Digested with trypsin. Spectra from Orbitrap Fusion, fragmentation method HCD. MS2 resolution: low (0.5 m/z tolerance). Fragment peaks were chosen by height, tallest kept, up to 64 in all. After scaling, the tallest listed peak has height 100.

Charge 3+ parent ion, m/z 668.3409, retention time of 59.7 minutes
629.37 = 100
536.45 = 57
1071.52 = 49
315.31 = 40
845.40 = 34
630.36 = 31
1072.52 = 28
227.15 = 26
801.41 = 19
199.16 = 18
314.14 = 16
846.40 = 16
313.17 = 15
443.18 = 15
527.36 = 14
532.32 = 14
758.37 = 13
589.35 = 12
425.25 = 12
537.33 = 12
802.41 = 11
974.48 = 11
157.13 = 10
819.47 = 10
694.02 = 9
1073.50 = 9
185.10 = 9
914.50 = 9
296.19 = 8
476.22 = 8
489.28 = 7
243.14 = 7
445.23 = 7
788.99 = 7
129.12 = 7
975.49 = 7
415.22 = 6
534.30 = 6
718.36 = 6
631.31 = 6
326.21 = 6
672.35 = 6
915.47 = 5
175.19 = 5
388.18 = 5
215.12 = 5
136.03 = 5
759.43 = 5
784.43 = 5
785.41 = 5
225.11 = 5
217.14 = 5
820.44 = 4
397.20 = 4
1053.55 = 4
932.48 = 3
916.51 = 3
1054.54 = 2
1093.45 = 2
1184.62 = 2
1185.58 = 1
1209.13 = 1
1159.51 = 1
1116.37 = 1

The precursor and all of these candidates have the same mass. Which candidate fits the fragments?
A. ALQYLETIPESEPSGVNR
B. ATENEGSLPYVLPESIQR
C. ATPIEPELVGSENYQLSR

Select A (ALQYLETIPESEPSGVNR). Matched b and y ions by option: 19 for A, 3 for B and 4 for C.

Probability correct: 99%
Fragment ions:
629.37	y6
536.45	y10++
1071.52	y10
315.31	y6++
845.40	y8
630.36	y6 iso1
1072.52	y10 iso1
801.41	b7-H2O
846.40	y8 iso1
313.17	b3
527.36	y10-H2O++
532.32	y5
758.37	y7
589.35	b5
974.48	y9
157.13	a2 or y1-H2O
819.47	b7
185.10	b2
914.50	b8-H2O
296.19	b3-NH3
476.22	b4
445.23	y4
975.49	y9 iso1
718.36	b6
175.19	y1
388.18	y3
136.03	imm Y
759.43	y7 iso1
820.44	b7 iso1
1053.55	y10-H2O
932.48	b8
1184.62	y11
1185.58	y11 iso1